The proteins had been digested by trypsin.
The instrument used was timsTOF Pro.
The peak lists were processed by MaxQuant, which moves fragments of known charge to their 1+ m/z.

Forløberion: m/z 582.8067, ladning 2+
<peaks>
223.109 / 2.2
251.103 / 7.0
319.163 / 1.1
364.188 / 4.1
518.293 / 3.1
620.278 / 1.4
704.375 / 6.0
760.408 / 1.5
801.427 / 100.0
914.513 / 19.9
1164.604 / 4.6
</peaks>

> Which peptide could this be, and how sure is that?
SYLPWLTER
Confidence: 0.99

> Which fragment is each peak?
mz,ion
801.427,y6
914.513,y7
251.103,b2
704.375,y5
1164.604,precursor
364.188,b3
518.293,y4
223.109,a2
760.408,b6

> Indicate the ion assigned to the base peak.
m/z 801.427 is labelled y6, which refers to the last 6 residues (PWLTER), charge 1+.

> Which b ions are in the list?
b2, b3 and b6.

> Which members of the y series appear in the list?
y4, y5, y6 and y7.